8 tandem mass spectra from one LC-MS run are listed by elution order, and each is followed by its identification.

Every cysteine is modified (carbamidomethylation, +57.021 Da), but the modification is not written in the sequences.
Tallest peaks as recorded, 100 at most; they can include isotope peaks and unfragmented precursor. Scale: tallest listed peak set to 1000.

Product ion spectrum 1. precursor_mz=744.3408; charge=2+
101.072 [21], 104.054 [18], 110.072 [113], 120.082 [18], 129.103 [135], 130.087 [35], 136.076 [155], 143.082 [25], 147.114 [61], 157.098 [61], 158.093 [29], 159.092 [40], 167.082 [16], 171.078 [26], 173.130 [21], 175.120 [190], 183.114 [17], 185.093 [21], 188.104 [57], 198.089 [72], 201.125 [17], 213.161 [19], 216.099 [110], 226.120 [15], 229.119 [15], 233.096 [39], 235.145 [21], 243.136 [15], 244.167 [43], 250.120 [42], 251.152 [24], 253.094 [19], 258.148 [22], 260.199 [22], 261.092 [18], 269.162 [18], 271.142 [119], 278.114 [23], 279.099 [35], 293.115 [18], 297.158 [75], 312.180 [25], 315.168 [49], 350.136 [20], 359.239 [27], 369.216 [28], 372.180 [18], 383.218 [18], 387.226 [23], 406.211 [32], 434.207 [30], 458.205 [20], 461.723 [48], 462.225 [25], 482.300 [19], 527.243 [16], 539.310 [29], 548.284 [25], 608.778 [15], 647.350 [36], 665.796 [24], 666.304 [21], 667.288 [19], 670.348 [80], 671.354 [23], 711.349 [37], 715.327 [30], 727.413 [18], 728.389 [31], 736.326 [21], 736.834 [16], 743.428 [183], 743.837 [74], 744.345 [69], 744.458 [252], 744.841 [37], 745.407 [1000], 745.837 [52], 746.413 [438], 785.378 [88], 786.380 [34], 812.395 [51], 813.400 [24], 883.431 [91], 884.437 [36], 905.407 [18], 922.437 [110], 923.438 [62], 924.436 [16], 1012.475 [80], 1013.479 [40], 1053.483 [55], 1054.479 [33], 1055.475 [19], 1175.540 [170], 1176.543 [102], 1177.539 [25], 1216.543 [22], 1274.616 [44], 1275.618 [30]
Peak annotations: imm(M) = 104.054, imm(H) = 110.072, a2 = 129.103, imm(Y) = 136.076, b2 = 157.098, y1-NH3 = 158.093, y1 = 175.120, b3 = 271.142, y2 = 312.180, y3 = 383.218, a4 = 406.211, b4 = 434.207, y8²⁺ = 461.723, y8²⁺+i = 462.225, y9²⁺ = 527.243, y5 = 539.310, y10²⁺ = 608.778, y11²⁺ = 665.796, y6 = 670.348, y6+i = 671.354, y12²⁺ = 715.327, y7 = 785.378, y7+i = 786.380, y8-NH3 = 905.407, y8 = 922.437, y8+i = 923.438, y8+2i = 924.436, y9 = 1053.483, y9+i = 1054.479, y9+2i = 1055.475, y10 = 1216.543
Top hit: GVNYMHDMGVAHR via the M+1 peak
ID confidence: confident
PTMs: none
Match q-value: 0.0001
Protein match: non-specific serine/threonine protein kinase (CAALFM_CR06040WA, A0A1D8PT49)
Measured neutral mass: 1486.667 Da (M+1 peak)

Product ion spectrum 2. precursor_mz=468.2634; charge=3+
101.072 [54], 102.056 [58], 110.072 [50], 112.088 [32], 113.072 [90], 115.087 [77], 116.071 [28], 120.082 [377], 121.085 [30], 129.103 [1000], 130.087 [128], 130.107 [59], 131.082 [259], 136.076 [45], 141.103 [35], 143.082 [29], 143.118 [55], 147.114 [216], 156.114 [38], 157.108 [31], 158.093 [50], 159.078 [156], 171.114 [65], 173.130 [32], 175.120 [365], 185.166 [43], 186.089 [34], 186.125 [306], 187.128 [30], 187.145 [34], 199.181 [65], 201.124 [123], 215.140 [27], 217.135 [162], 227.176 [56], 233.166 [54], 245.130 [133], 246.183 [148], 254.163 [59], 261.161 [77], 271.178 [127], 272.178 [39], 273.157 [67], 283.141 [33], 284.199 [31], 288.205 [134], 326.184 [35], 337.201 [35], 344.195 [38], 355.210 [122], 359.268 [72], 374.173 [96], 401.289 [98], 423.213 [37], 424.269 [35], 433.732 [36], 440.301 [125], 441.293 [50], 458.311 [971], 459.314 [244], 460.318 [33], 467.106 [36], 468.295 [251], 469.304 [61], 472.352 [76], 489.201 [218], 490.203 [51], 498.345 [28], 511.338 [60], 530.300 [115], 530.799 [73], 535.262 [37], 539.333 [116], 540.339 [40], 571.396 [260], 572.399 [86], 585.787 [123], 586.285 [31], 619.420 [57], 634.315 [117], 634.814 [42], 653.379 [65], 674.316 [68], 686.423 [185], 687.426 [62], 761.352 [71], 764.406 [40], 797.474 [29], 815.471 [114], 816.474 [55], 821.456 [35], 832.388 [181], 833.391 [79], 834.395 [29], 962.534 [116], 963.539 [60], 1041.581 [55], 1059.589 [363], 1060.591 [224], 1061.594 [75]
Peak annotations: imm(E) = 102.056, imm(R-NH3) = 112.088, imm(F) = 120.082, imm(F)+i = 121.085, a2 = 131.082, int(IG-CO) = 143.118, y1-H2O = 157.108, y1-NH3 = 158.093, b2 = 159.078, int(IG) = 171.114, y1 = 175.120, int(GK) = 186.125, int(GK)+i = 187.128, int(LI-CO) = 199.181, int(PF-CO) = 217.135, int(LI) = 227.176, int(PF) = 245.130, y2-NH3 = 271.178, y2-NH3+i = 272.178, int(SGK) = 273.157, int(IGL) = 284.199, y2 = 288.205, b4-H2O = 326.184, b4 = 344.195, int(PFE) = 374.173, y3 = 401.289, y4-H2O = 440.301, y4 = 458.311, y4+i = 459.314, y4+2i = 460.318, int(PFED) = 489.201, int(PFED)+i = 490.203, y9²⁺ = 530.300, y9²⁺+i = 530.799, y5 = 571.396, y5+i = 572.399, y6 = 686.423, y6+i = 687.426, y7 = 815.471, y7+i = 816.474, b8 = 832.388, b8+i = 833.391, b8+2i = 834.395, y8 = 962.534, y8+i = 963.539, y9-H2O = 1041.581, y9 = 1059.589, y9+i = 1060.591, y9+2i = 1061.594
Top hit: ASGKPFEDIGLIR
ID confidence: confident
PTMs: none
Mass error: +4.8 ppm
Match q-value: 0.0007
Protein match: Aspartate transaminase (AAT1, A0A1D8PHC9)
Measured neutral mass: 1401.768 Da
Termini: one end was not made by the enzyme

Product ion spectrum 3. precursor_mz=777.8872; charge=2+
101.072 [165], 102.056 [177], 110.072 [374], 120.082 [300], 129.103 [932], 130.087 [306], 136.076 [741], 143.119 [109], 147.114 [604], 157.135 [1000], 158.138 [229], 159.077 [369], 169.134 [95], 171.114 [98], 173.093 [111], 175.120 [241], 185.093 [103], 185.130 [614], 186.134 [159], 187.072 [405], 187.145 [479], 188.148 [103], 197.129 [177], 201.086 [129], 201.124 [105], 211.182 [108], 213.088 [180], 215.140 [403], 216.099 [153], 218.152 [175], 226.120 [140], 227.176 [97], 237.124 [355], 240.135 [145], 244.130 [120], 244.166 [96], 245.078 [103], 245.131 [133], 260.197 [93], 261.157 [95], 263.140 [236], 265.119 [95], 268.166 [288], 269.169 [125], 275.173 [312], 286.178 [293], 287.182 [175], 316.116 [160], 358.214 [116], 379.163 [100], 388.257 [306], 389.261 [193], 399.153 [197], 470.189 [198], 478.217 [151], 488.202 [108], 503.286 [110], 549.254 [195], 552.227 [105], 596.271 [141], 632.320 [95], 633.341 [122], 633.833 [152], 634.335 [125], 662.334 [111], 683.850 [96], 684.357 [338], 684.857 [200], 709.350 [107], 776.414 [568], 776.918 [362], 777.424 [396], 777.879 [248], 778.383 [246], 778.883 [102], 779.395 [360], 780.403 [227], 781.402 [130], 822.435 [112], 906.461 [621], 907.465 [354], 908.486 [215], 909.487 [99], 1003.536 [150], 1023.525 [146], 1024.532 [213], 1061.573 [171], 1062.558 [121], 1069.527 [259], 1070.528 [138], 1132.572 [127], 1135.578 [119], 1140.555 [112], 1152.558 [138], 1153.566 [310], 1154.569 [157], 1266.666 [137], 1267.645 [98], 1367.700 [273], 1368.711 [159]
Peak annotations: y1-H2O = 129.103, y1-NH3 = 130.087, imm(Y) = 136.076, y1 = 147.114, a2 = 237.124, y2-NH3 = 244.130, y2 = 261.157, b2 = 265.119, b3 = 379.163, y5 = 596.271, y6 = 709.350, y7 = 822.435, y10 = 1061.573
Top hit: TYNNPAALLYGDNK via the M+1 peak
ID confidence: fairly confident
PTMs: none
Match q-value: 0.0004
Protein match: Flavin adenine dinucleotide transporter (FLC1, A0A1D8PJ45)
Measured neutral mass: 1553.760 Da (M+1 peak)

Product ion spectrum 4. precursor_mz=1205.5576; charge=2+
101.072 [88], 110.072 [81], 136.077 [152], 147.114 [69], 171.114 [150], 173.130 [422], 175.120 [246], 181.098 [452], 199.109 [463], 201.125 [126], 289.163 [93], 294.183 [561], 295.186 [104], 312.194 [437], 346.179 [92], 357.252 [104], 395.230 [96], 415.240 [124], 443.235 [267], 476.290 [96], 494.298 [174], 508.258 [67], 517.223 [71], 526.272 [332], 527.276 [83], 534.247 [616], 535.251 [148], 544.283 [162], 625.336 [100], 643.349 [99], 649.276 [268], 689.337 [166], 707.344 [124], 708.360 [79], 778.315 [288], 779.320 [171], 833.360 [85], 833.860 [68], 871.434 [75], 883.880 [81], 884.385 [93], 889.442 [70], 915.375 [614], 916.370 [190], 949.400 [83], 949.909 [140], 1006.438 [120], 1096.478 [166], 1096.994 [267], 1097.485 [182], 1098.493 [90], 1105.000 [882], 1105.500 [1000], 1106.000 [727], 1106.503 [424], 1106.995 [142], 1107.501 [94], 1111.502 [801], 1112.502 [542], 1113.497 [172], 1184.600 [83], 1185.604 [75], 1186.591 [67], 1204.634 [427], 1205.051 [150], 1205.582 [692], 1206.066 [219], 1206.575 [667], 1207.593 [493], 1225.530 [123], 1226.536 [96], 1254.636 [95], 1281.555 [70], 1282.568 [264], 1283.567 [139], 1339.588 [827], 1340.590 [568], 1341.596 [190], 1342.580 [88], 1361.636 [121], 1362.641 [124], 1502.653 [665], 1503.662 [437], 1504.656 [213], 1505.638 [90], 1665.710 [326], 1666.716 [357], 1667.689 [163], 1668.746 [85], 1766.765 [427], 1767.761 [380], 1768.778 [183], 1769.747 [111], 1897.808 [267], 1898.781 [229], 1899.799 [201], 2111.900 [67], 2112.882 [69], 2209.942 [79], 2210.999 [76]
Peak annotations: imm(H) = 110.072, imm(Y) = 136.077, int(PT-CO) = 171.114, a2 = 173.130, y1 = 175.120, int(PT-H2O) = 181.098, int(PT) = 199.109, b2 = 201.125, y2 = 289.163, int(PTL-H2O) = 294.183, int(PTL-H2O)+i = 295.186, int(PTL) = 312.194, int(TLM) = 346.179, int(PTLM) = 443.235, b5-H2O = 494.298, y4-NH3 = 517.223, y4 = 534.247, y4+i = 535.251, int(PTLMT) = 544.283, b6-H2O = 625.336, b6 = 643.349, y5 = 649.276, int(PTLMTY) = 707.344, y6 = 778.315, y6+i = 779.320, y14²⁺ = 833.360, y14²⁺+i = 833.860, y15²⁺ = 883.880, y15²⁺+i = 884.385, b8-H2O = 889.442, y7 = 915.375, y7+i = 916.370, y16²⁺ = 949.400, y16²⁺+i = 949.909, y19-NH3²⁺ = 1096.478, y19²⁺ = 1105.000, y19²⁺+i = 1105.500, y19²⁺+2i = 1106.000, y19²⁺+3i = 1106.503, y9 = 1111.502, y9+i = 1112.502, y9+2i = 1113.497, precursor²⁺ = 1205.051, y10 = 1225.530, y10+i = 1226.536, y11 = 1282.568, y11+i = 1283.567, y12 = 1339.588, y12+i = 1340.590, y12+2i = 1341.596, y13 = 1502.653, y13+i = 1503.662, y13+2i = 1504.656, y14 = 1665.710, y14+i = 1666.716, y15 = 1766.765, y15+i = 1767.761, y15+2i = 1768.778, y16 = 1897.808
Top hit: TVPTLMTYYGGNPVHEDNMNR via the M+1 peak
ID confidence: confident
PTMs: none
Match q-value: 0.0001
Protein match: Small ribosomal subunit protein uS9m (MRPS9, O94150)
Measured neutral mass: 2409.101 Da (M+1 peak)

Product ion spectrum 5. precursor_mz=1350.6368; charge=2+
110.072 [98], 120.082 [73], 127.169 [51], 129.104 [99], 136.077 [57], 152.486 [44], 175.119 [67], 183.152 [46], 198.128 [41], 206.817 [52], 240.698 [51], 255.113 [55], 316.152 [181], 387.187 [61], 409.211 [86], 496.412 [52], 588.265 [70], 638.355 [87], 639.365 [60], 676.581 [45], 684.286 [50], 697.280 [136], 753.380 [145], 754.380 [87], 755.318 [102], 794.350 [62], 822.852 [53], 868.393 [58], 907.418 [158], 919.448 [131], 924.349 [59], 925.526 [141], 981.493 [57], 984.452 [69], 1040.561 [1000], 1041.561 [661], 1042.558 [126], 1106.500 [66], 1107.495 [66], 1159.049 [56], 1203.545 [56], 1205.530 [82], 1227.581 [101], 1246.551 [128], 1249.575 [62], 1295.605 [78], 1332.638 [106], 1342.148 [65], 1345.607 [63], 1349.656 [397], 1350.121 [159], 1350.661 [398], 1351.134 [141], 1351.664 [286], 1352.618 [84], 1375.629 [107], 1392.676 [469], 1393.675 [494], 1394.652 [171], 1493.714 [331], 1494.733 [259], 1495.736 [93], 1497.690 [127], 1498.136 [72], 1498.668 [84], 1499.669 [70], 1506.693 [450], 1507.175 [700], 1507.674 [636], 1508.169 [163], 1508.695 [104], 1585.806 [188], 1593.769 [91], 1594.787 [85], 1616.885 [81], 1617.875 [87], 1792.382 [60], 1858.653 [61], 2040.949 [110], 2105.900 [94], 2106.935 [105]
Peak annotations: imm(F) = 120.082, y1-H2O = 129.104, b3 = 316.152, b4 = 387.187, y3 = 409.211, b6 = 588.265, y5 = 638.355, y6 = 753.380, y6+i = 754.380, y7 = 868.393, y8 = 981.493, b11 = 1106.500, b11+i = 1107.495, b12 = 1205.530, y11 = 1295.605, y12-NH3 = 1375.629, y12 = 1392.676, y12+i = 1393.675, y13 = 1493.714
Top hit: SDIANSAGENFVTPGQELDDTKFDK via the M+2 peak
ID confidence: fairly confident
PTMs: none
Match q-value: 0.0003
Protein match: Mitochondrial 54S ribosomal protein MRPL50 (CAALFM_C207030CA, A0A1D8PHU0)
Measured neutral mass: 2699.259 Da (M+2 peak)

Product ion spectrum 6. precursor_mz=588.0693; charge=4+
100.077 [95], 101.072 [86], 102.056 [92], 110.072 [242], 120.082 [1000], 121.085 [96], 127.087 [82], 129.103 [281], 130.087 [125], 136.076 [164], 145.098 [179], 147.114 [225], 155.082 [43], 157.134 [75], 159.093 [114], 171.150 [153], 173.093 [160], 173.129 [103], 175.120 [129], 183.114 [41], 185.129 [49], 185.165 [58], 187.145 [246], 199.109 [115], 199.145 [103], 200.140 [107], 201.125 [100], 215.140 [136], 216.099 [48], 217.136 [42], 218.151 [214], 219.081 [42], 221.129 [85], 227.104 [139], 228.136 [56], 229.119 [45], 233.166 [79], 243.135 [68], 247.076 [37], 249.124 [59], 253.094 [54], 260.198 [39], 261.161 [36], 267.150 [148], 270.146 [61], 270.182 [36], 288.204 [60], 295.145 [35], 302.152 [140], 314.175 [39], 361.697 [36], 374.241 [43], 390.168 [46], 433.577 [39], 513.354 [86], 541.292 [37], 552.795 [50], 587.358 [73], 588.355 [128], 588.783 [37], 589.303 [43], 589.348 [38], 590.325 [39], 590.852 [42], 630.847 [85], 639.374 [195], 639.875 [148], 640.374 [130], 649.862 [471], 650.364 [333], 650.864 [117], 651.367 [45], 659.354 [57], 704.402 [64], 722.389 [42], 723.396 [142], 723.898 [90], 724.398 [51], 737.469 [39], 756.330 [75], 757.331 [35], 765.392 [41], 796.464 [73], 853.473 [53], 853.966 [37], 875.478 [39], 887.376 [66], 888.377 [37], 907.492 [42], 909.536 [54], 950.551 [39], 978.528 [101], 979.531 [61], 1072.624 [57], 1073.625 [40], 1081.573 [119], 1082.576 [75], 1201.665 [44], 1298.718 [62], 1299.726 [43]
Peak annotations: imm(Q) = 101.072, imm(E) = 102.056, imm(H) = 110.072, imm(F) = 120.082, imm(F)+i = 121.085, y1-H2O = 129.103, y1-NH3 = 130.087, y1 = 147.114, imm(W) = 159.093, y2 = 260.198, b6²⁺ = 361.697, y3 = 374.241, b6 = 722.389, b6+i = 723.396, b6+2i = 724.398, y6 = 737.469
Top hit: KLDIHDPEFTTQWHLINLK via the M+1 peak
ID confidence: fairly confident
PTMs: none
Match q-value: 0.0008
Protein match: Kexin (KEX2, A0A1D8PEG3)
Measured neutral mass: 2348.248 Da (M+1 peak)

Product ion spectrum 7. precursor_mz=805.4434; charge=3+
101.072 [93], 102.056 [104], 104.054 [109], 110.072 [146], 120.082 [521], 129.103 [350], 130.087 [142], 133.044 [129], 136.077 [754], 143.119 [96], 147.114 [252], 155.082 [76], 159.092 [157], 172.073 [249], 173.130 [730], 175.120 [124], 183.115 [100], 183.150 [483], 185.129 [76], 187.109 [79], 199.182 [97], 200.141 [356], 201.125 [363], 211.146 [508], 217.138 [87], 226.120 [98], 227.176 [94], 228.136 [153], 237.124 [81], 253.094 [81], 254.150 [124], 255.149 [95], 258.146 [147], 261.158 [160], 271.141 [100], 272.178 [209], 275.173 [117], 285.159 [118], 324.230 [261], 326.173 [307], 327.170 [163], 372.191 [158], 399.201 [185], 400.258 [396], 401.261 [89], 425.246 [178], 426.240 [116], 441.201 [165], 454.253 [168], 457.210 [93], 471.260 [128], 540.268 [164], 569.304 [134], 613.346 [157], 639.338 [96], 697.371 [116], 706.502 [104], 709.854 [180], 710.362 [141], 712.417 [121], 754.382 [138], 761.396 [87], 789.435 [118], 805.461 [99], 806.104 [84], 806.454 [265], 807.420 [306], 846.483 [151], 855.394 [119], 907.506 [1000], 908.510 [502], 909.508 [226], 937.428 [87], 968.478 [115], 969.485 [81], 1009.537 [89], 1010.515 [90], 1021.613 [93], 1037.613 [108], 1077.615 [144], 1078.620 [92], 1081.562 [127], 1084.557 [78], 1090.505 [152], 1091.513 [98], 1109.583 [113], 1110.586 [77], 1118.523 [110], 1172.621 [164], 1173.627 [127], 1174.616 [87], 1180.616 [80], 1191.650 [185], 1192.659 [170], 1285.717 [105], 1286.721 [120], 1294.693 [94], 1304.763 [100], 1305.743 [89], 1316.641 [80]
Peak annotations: imm(Q) = 101.072, imm(H) = 110.072, y1-H2O = 129.103, y1-NH3 = 130.087, y1 = 147.114, a2 = 173.130, b2-H2O = 183.115, b2 = 201.125, b3 = 258.146, int(GNV) = 271.141, y5²⁺ = 285.159, int(IPL) = 324.230, int(DPL) = 326.173, b4 = 372.191, y3 = 399.201, int(VDPL) = 425.246, int(DPLD) = 441.201, y8²⁺ = 454.253, b5 = 471.260, y5 = 569.304, y6 = 697.371, y8 = 907.506, y8+i = 908.510, y8+2i = 909.508, b10 = 1010.515, y10 = 1077.615, y10+i = 1078.620, b11 = 1109.583, b11+i = 1110.586, y11-NH3 = 1174.616, y11 = 1191.650, y11+i = 1192.659, y12-H2O = 1286.721, y12 = 1304.763
Top hit: SLGNVVDPLDVINGIPLQGLHDK via the M+1 peak
ID confidence: fairly confident
PTMs: none
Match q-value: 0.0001
Protein match: valine--tRNA ligase (VAS1, A0A1D8PHR0)
Measured neutral mass: 2413.308 Da (M+1 peak)

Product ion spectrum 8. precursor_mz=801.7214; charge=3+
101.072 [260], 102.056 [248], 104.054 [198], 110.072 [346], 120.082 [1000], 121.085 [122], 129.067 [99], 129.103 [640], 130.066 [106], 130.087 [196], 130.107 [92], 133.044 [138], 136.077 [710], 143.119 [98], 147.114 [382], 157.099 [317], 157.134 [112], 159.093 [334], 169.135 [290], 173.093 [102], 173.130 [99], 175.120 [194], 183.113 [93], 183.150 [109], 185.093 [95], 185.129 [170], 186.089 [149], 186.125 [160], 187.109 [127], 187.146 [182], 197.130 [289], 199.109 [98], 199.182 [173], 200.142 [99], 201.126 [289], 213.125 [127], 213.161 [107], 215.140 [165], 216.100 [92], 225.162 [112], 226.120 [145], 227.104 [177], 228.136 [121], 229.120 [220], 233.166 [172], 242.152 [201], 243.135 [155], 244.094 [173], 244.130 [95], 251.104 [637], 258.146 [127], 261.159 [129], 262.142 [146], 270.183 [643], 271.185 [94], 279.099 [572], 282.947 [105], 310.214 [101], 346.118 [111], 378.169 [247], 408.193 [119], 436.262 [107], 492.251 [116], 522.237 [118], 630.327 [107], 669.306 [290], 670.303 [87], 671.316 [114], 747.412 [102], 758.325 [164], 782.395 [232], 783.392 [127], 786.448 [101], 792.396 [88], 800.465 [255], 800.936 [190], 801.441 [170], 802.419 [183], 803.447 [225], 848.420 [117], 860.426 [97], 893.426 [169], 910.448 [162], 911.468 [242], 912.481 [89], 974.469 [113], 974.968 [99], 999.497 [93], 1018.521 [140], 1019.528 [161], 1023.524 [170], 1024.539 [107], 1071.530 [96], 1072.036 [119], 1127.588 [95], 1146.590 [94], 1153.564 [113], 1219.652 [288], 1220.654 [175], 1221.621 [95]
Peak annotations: imm(Q) = 101.072, imm(E) = 102.056, imm(M) = 104.054, imm(F) = 120.082, imm(F)+i = 121.085, y1-H2O = 129.103, y1-NH3 = 130.087, y1-H2O+i = 130.107, imm(C(cam)) = 133.044, imm(Y) = 136.077, y1 = 147.114, a2 = 251.104, b2 = 279.099, int(PVL) = 310.214, int(CNA) = 346.118, b3 = 378.169, y3 = 408.193, y4 = 522.237, y5 = 669.306, y6 = 782.395, y6+i = 783.392, y7-NH3 = 893.426, y7 = 910.448, y10 = 1219.652, y10+i = 1220.654
Top hit: DYVLSCNAMEPVLQLFNCTK via the M+1 peak
ID confidence: fairly confident
PTMs: only the fixed ones
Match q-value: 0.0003
Protein match: Importin subunit alpha (CAALFM_C500150CA, A0A1D8PMU8)
Measured neutral mass: 2402.142 Da (M+1 peak)

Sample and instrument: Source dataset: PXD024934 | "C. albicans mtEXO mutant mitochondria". Derived from Candida albicans. Protein cleavage by trypsin. MS/MS on LTQ Orbitrap Elite, fragmentation by HCD.